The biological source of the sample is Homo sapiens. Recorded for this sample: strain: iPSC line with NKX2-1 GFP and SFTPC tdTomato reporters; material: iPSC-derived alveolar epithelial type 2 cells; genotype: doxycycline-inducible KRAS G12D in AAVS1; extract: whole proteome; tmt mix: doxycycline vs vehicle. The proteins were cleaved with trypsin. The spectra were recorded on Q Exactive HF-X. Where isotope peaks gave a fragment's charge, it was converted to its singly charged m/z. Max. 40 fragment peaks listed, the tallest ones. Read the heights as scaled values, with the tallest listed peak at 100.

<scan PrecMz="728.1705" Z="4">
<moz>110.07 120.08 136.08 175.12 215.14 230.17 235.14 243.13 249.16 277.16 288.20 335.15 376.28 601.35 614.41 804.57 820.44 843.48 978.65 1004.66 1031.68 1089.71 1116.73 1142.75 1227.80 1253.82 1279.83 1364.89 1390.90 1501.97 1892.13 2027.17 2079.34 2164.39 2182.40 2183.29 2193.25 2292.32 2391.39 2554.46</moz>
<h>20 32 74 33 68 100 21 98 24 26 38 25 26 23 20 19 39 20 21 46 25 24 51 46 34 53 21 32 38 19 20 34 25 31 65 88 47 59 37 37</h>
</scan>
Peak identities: 136.08 [immonium Y], 215.14 [a2], 230.17 [tag ion], 243.13 [b2], 376.28 [y1], 1892.13 [y13], 2027.17 [b16], 2193.25 [y16], 2292.32 [y17], 2391.39 [y18], 2554.46 [y19]
Ranking:
1) LEIYVVTAEGLRPVK[+229.1629]EVGMYGK[+229.1629] - medium, 65%